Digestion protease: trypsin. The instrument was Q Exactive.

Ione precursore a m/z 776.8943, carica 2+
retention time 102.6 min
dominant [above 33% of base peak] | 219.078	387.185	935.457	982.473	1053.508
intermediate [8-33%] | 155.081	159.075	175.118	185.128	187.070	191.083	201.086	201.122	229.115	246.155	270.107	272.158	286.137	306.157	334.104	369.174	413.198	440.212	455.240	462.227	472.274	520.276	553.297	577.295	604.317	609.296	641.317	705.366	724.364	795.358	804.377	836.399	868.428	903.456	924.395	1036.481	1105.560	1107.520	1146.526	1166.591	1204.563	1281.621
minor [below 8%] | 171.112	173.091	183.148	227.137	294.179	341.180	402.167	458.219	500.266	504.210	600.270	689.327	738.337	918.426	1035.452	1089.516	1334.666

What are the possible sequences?
TGLDIANYTANIMR
Conf.: 0.99
Competing matches: nothing close

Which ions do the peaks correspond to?
- int(TA-H2O), 155.081
- b_2, 159.075
- int(GL), 171.112
- int(TA), 173.091
- y_1, 175.118
- int(IA), 185.128
- int(LD-CO), 201.122
- int(LD), 229.115
- b_3, 272.158
- int(GLD), 286.137
- y_2, 306.157
- b_4-H2O, 369.174
- b_4, 387.185
- a_5, 472.274
- b_5, 500.266
- b_6-H2O, 553.297
- y_5, 604.317
- y_11^2, 641.317
- y_6, 705.366
- y_7, 868.428
- y_8, 982.473
- y_9-NH3, 1036.481
- y_9, 1053.508
- y_10, 1166.591
- y_11, 1281.621

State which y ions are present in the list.
y1, y2, y5, y6, y7, y8, y9, y10 and y11.

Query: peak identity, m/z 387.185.
The signal at m/z 387.185 corresponds to b_4, namely the first 4 residues (TGLD), charge 1+.